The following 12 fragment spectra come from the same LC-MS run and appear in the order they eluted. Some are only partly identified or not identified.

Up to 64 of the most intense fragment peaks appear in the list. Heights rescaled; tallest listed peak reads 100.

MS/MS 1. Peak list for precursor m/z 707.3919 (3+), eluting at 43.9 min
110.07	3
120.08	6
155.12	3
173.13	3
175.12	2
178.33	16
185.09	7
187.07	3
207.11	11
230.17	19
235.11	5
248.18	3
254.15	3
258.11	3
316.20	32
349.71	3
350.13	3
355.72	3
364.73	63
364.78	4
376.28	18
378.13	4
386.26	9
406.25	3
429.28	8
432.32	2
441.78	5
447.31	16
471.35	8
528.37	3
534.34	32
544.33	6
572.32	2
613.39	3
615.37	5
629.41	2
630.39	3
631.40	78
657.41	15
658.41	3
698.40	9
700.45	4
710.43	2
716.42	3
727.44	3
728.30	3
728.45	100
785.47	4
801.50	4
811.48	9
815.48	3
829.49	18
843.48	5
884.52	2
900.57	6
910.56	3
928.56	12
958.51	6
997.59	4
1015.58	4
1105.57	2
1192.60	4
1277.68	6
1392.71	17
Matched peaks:
ion	m/z
immonium F	120.08
int. PS	185.09
int. GE	187.07
int. SF-CO	207.11
cleaved tag	230.17
int. SF	235.11
int. GEA	258.11
y4++	316.20
int. SFD	350.13
b5-H2O++	355.72
b5++	364.73
y1	376.28
int. FDD	378.13
b6-H2O++	406.25
y2	447.31
b2	471.35
b3	528.37
y3	534.34
int. K[TMT6plex]GE	544.33
y4-H2O	613.39
int. K[TMT6plex]GEA	615.37
a4	629.41
y4	631.40
b4	657.41
a5	700.45
b5-H2O	710.43
b5	728.45
a6	801.50
b6-H2O	811.48
b6	829.49
y6	843.48
a7	900.57
b7-H2O	910.56
b7	928.56
y7	958.51
b8-H2O	997.59
y8	1105.57
y9	1192.60
b10	1277.68
b11	1392.71
Ranked matches:
- LK[TMT6plex]GEATVSFDDPPSAK[TMT6plex] (confidence 0.99)

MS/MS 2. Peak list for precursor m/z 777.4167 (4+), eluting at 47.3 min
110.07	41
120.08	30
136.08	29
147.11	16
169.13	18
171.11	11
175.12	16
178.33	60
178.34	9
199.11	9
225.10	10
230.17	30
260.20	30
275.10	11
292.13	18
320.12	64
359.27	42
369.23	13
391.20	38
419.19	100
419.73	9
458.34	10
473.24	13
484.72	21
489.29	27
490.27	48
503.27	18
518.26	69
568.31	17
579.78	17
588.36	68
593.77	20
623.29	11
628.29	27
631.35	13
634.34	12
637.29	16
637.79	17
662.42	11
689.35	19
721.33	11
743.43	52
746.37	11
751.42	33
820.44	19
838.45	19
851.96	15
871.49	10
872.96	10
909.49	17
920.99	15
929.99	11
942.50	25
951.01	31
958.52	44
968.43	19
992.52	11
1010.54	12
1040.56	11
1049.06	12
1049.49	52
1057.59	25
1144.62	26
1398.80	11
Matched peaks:
ion	m/z
immonium Y	136.08
y1	175.12
cleaved tag	230.17
y3	369.23
b3	489.29
y9-H2O++	503.27
y15+++	568.31
b4	588.36
y17+++	634.34
b5	751.42
b6-H2O	820.44
b6	838.45
y15++	851.96
b7	909.49
y17-NH3++	942.50
y17++	951.01
b8-H2O	992.52
b8	1010.54
y19-NH3++	1040.56
y19++	1049.06
Ranked matches:
- [TMT6plex]-STAVYSATPVPTPSLPERTPGNERPPR (confidence 0.90)

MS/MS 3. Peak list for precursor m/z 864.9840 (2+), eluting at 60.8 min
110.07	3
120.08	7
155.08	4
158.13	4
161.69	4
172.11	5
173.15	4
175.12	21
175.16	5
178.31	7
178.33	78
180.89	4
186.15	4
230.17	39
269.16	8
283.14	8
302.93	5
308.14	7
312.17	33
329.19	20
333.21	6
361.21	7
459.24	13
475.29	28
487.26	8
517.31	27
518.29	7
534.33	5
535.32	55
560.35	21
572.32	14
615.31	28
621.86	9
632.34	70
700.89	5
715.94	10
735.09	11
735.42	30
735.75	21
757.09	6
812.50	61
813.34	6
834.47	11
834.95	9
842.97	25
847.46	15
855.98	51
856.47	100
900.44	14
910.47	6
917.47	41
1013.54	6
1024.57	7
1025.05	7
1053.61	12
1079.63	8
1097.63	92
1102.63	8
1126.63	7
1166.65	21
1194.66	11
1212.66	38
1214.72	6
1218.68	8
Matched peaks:
ion	m/z
int. PG	155.08
y1	175.12
cleaved tag	230.17
y3-NH3	312.17
y3	329.19
a1	333.21
b1	361.21
y5	487.26
b2	517.31
b8++	572.32
b3-NH3	615.31
b9++	621.86
b3	632.34
b11++	700.89
y8	812.50
precursor-H2O++	855.98
precursor-NH3++	856.47
b6-NH3	900.44
b6	917.47
b7-NH3	1013.54
y11-H2O	1079.63
y11	1097.63
y12-H2O	1194.66
y12	1212.66
Ranked matches:
- [TMT6plex]-MRN[Deamidated]GIDILVGTPGR (confidence 0.99)

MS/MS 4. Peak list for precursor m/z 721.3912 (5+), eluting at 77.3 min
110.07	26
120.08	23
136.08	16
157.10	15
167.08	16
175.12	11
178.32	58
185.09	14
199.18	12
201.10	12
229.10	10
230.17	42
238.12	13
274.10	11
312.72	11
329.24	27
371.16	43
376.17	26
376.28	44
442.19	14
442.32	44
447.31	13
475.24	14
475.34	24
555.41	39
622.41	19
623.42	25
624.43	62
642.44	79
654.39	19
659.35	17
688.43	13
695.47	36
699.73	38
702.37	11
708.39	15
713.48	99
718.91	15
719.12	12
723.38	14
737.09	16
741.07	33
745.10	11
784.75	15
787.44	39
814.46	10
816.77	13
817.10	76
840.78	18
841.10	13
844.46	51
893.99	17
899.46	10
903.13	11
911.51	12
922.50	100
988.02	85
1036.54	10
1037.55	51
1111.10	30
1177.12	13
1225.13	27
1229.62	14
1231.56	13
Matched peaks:
ion	m/z
immonium H	110.07
immonium F	120.08
immonium Y	136.08
int. GV	157.10
int. PS-H2O	167.08
int. PS	185.09
int. PM-CO	201.10
int. PM	229.10
cleaved tag	230.17
int. SAD	274.10
b1	329.24
int. PSAD	371.16
int. PMF	376.17
y1	376.28
int. PSADA	442.19
b2	442.32
b3	555.41
b4-H2O	624.43
b4	642.44
y7++	654.39
b5-H2O	695.47
b5	713.48
y8++	718.91
y15+++	741.07
y16+++	784.75
y5	787.44
y17+++	817.10
y18+++	840.78
y10++	844.46
y11++	893.99
y12++	922.50
y13++	988.02
y14++	1037.55
y15++	1111.10
y17++	1225.13
Ranked matches:
- [TMT6plex]-VIISAPSADAPMFVMGVNHEK[TMT6plex]YD[Dehydrated]NSLK[TMT6plex] (confidence 0.55)
- [TMT6plex]-VIISAPSADAPMFVMGVNHEK[TMT6plex]YDNS[Dehydrated]LK[TMT6plex] (confidence 0.20)
- [TMT6plex]-VIISAPSADAPMFVMGVNHE[Dehydrated]K[TMT6plex]YDNSLK[TMT6plex] (confidence 0.05)
- anything else (confidence 0.20)

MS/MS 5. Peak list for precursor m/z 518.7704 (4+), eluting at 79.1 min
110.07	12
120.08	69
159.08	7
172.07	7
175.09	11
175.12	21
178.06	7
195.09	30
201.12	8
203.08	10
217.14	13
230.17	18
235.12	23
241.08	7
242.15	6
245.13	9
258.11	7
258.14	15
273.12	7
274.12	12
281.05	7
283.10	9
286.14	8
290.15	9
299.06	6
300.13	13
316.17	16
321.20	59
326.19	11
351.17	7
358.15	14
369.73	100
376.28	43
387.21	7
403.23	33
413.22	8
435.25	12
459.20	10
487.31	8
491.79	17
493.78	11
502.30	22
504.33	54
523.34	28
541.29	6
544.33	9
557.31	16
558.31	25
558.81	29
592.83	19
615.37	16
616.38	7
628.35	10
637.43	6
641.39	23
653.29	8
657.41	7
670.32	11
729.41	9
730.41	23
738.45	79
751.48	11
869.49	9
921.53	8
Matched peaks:
ion	m/z
immonium H	110.07
immonium F	120.08
b2	172.07
int. AM-CO	175.09
int. AM	203.08
int. ML-CO	217.14
cleaved tag	230.17
int. PH	235.12
int. QL	242.15
int. ML	245.13
int. QE	258.11
int. AAM	274.12
b3-NH3	283.10
b3	300.13
int. AML	316.17
y3++	321.20
y4++	369.73
y1	376.28
int. AAML	387.21
b4	413.22
y5++	435.25
y2-NH3	487.31
y6++	491.79
y2	504.33
y7++	557.31
y8++	592.83
y9++	628.35
y3	641.39
b6-NH3	653.29
b6	670.32
y4	738.45
y5	869.49
Ranked matches:
- GNQLQEFAAMLMPHQK[TMT6plex] (confidence 0.99)

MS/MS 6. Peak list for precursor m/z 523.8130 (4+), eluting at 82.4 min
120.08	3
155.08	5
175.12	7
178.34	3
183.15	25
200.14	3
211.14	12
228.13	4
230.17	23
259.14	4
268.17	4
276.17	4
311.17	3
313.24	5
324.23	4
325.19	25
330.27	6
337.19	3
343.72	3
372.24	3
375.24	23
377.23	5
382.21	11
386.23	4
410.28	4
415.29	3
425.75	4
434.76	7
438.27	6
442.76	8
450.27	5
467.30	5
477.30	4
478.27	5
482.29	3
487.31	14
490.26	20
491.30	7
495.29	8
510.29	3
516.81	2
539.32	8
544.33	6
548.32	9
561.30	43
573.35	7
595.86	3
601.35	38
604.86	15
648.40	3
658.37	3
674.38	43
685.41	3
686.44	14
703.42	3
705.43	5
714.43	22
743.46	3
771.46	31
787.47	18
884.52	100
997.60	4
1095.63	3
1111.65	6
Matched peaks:
ion	m/z
int. GP	155.08
y1	175.12
int. PL-CO	183.15
int. LN-CO	200.14
int. PL	211.14
int. LN	228.13
cleaved tag	230.17
y2-NH3	259.14
int. LGP	268.17
y2	276.17
int. IPL	324.23
int. PLN	325.19
a1	330.27
y3	375.24
b6-H2O++	377.23
int. GPLN	382.21
b6++	386.23
b7-H2O++	425.75
b7++	434.76
int. PLNI	438.27
y8++	442.76
b8-H2O++	482.29
b2	487.31
y4	490.26
b8++	491.30
int. PLLAD	510.29
b9-H2O++	539.32
b3	544.33
b9++	548.32
y5	561.30
a4	573.35
b10-H2O++	595.86
b4	601.35
b10++	604.86
int. PLNIPL	648.40
y6	674.38
a5	686.44
b5	714.43
a6	743.46
b6	771.46
y7	787.47
y8	884.52
y9	997.60
b9	1095.63
y10	1111.65
Ranked matches:
- K[TMT6plex]EGGLGPLNIPLLADVTR (confidence 0.99)

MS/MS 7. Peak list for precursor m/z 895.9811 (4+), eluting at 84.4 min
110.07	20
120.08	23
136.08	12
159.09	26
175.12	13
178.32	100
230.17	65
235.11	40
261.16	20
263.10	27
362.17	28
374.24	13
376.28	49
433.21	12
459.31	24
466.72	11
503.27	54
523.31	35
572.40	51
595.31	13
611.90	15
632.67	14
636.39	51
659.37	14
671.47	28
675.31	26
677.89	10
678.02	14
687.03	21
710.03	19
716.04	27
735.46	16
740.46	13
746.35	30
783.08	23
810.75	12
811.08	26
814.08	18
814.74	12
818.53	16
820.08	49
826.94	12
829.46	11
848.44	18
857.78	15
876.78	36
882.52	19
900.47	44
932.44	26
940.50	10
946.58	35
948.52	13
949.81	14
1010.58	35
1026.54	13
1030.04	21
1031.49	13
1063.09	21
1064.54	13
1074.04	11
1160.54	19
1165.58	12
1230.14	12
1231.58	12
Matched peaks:
ion	m/z
immonium H	110.07
immonium F	120.08
immonium Y	136.08
immonium W	159.09
cleaved tag	230.17
y1	376.28
y2-CH4SO	459.31
b3	503.27
y2	523.31
y3-CH4SO	572.40
b14+++	632.67
y3	636.39
y4-CH4SO	671.47
b5	675.31
b15+++	687.03
b16+++	716.04
y4	735.46
b6	746.35
y5-CH4SO	818.53
b19+++	820.08
b20+++	857.78
b21+++	876.78
y5	882.52
b22+++	900.47
b7	932.44
y7	1010.58
b15++	1030.04
b8	1031.49
b16-H2O++	1064.54
b9	1160.54
b18++	1165.58
b10	1231.58
Ranked matches:
- [TMT6plex]-ASN[Deamidated]GDAWVEAHGK[TMT6plex]LYSPSQIGAFVLM[Oxidation]K[TMT6plex] (confidence 0.95)

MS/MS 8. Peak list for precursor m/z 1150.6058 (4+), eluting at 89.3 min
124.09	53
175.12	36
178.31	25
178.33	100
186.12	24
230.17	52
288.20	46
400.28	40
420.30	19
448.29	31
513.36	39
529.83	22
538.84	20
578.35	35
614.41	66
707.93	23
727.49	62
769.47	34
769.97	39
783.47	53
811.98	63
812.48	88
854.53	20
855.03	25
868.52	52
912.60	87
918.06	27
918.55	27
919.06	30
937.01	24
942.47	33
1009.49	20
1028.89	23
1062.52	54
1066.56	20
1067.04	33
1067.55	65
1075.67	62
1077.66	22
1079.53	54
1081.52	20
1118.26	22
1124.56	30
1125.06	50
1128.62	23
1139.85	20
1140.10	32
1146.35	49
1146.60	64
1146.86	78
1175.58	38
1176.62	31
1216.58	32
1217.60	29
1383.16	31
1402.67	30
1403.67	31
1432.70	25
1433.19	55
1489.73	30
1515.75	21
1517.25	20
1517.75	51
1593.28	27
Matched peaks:
ion	m/z
y1	175.12
cleaved tag	230.17
y2	288.20
b2	400.28
b3	513.36
b4	614.41
b5	727.49
b12++	812.48
b14++	918.55
y12++	937.01
y7	942.47
b22+++	1028.89
b23+++	1066.56
y14++	1067.04
y8	1079.53
y15++	1124.56
y15++ isotope	1125.06
b24+++	1128.62
precursor-NH3++++	1146.35
precursor-NH3++++ isotope	1146.60
precursor-NH3++++ 2nd isotope	1146.86
b18++	1176.62
y9	1216.58
y10	1402.67
y10 isotope	1403.67
y11	1515.75
y22++	1517.25
y22++ isotope	1517.75
Ranked matches:
- [TMT6plex]-GILTLK[Lactyl]YPIEHGIVTNWDDMEK[TMT6plex]IWHHTFYNELR (confidence 0.70)
- anything else (confidence 0.30)

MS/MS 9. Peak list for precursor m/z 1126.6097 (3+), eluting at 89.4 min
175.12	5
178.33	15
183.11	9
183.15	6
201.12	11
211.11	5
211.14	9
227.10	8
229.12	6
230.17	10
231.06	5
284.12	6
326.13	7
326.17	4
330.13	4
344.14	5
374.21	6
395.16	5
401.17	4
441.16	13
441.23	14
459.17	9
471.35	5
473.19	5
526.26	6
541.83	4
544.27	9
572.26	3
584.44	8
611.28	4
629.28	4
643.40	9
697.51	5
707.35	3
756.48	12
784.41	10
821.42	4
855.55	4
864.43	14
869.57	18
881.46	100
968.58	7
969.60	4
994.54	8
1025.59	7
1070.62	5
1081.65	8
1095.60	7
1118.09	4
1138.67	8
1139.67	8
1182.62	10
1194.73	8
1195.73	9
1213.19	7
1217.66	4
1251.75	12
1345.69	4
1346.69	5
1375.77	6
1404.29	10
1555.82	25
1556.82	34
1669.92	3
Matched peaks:
ion	m/z
y1	175.12
int. IP-CO	183.15
a2	201.12
b2-H2O	211.11
int. IP	211.14
int. PE	227.10
b2	229.12
cleaved tag	230.17
int. DD	231.06
int. GPE	284.12
b3-H2O	326.13
int. PEV	326.17
int. VDD	330.13
b3	344.14
int. PLY	374.21
int. DDLG	401.17
b4-H2O	441.16
y7++	441.23
b4	459.17
int. IK[TMT6plex]	471.35
b5	572.26
int. IK[TMT6plex]I	584.44
b6	629.28
int. GDIK[TMT6plex]	643.40
int. IK[TMT6plex]II	697.51
int. PPQQQQ	707.35
y6	784.41
y7-NH3	864.43
y7	881.46
y8	994.54
y9	1095.60
y10	1182.62
y11	1345.69
y11 isotope	1346.69
y13	1555.82
y13 isotope	1556.82
Ranked matches:
- EVDDLGPEVGDIK[TMT6plex]IIPLYSTLPPQQQQR (confidence 0.90)

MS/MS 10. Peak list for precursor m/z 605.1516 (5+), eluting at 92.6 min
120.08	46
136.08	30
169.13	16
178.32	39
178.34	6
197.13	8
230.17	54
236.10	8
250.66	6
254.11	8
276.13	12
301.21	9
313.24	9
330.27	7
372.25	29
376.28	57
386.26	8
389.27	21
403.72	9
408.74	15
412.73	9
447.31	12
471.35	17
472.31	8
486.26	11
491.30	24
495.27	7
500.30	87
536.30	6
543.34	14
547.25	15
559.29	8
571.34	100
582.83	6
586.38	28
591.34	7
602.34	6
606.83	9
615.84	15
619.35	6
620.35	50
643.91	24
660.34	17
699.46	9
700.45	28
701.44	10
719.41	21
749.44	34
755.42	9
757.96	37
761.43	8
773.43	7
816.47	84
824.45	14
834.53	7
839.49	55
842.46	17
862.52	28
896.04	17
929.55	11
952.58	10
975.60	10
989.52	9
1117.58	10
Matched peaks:
ion	m/z
immonium F	120.08
immonium Y	136.08
int. PV-CO	169.13
int. PV	197.13
cleaved tag	230.17
int. FQ	276.13
b1	301.21
b2	372.25
y1	376.28
y5++	408.74
int. LK[TMT6plex]	471.35
a3	472.31
y2	491.30
b3	500.30
a4	543.34
int. PSSFQ	547.25
b4	571.34
int. DLK[TMT6plex]	586.38
y3-H2O	602.34
y3	620.35
y7++	643.91
int. PSSFQL	660.34
int. DLK[TMT6plex]L	699.46
y8++	700.45
y4	719.41
int. YDLK[TMT6plex]	749.44
b6	755.42
y9++	757.96
y5	816.47
b7-H2O	824.45
y10++	839.49
b7	842.46
y11++	896.04
y6	929.55
y12++	952.58
b8	989.52
b9	1117.58
Ranked matches:
- [TMT6plex]-AAQAPSSFQLLYDLK[TMT6plex]LPVEDK[TMT6plex] with an M+1 precursor (confidence 0.99)

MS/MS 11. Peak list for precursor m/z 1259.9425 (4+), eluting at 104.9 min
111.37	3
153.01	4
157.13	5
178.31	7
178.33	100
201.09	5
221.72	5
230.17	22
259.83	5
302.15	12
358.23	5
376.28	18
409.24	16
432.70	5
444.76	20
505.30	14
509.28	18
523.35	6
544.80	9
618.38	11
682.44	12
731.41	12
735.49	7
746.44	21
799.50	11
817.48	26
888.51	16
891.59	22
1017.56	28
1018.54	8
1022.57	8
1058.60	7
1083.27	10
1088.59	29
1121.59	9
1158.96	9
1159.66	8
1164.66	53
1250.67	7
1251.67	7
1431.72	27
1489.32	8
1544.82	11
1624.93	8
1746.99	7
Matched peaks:
ion	m/z
int. AE	201.09
cleaved tag	230.17
int. PFG	302.15
b1	358.23
y1	376.28
b2	505.30
y2	523.35
b3	618.38
y8++	682.44
y4	735.49
b4	746.44
b5	817.48
b6	888.51
y6	891.59
b7	1017.56
y23+++	1083.27
b8	1088.59
y25+++	1164.66
b11	1431.72
b12	1544.82
Ranked matches:
- [TMT6plex]-QFLQAAEAIDDIPFGITSNSDVFSK[TMT6plex]YQLDK[TMT6plex]DGVVLFK[TMT6plex] with an M+1 precursor (confidence 0.85)
- anything else (confidence 0.15)

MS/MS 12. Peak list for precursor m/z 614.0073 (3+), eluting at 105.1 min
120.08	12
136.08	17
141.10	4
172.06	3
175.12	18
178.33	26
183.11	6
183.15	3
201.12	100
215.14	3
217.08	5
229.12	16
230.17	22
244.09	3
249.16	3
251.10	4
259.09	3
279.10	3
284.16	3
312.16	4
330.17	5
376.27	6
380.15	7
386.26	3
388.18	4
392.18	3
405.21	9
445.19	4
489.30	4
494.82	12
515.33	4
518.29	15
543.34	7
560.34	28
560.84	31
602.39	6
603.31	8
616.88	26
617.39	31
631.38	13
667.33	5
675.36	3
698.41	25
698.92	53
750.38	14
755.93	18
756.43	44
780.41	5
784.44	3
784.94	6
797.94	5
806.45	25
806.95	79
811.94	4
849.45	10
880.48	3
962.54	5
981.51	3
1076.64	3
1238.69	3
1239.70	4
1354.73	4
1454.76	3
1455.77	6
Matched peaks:
ion	m/z
immonium Y	136.08
y1	175.12
a2	201.12
int. LT	215.14
int. TD	217.08
b2	229.12
cleaved tag	230.17
int. DY-CO	251.10
int. DY	279.10
b3-H2O	312.16
b3	330.17
int. TDY	380.15
y3-NH3	388.18
int. DYL	392.18
y3	405.21
b4	445.19
int. MK[TMT6plex]	489.30
y6++	494.82
y4	518.29
y7++	560.34
y7++ isotope	560.84
int. LMK[TMT6plex]	602.39
y8++	616.88
y8++ isotope	617.39
y5	631.38
y9++	698.41
y10++	755.93
y11-NH3++	797.94
y11++	806.45
Ranked matches:
- DLTDYLMK[TMT6plex]ILTER (confidence 0.99)

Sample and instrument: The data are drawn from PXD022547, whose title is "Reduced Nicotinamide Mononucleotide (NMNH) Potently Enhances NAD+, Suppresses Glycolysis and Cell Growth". Taxon: Homo sapiens. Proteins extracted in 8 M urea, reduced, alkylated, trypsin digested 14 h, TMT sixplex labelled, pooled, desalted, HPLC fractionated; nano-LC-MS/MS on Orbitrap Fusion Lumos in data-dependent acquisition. Experimental condition: material: cultured cells. The digestion used trypsin. The mass spectrometer used was Orbitrap Fusion Lumos, with HCD as the fragmentation method.